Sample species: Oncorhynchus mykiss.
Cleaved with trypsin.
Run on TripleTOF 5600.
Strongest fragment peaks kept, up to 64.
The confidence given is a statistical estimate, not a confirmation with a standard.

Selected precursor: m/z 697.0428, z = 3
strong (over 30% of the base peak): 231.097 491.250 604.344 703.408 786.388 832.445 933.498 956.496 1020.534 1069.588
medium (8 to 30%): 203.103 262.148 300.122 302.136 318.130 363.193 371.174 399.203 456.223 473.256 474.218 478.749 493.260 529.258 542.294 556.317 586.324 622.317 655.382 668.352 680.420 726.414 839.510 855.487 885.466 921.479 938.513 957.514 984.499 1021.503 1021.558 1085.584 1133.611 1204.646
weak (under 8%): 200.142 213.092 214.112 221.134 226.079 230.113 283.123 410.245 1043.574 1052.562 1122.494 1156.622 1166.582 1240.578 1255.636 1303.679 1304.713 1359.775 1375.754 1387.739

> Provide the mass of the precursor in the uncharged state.
First m/z − 1.00728, then × 3: 2088.107 Da.

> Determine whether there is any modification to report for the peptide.
No modifications to list.

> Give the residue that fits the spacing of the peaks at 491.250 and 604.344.
The spacing comes out at 113.094. That corresponds to leucine or isoleucine (L/I), residue mass 113.084.

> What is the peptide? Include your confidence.
TEALNKEVAISTEVIQTSR, almost certain

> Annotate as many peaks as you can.
y9: 1020.53
y5: 604.34
y6: 703.41
b9: 956.50
y8: 933.50
y7: 832.45
y4: 491.25
b2: 231.10
b7: 786.39
b10: 1069.59
y4-H2O: 473.26
b8: 885.47
a2: 203.10
y10: 1133.61
y3: 363.19
b3: 302.14
b9++: 478.75
b5: 529.26
y5-H2O: 586.32
y2: 262.15
internal STE: 318.13
y11: 1204.65
b11: 1156.62
b10-NH3: 1052.56
internal QT: 230.11

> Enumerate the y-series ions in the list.
y2, y3, y4, y5, y6, y7, y8, y9, y10 and y11.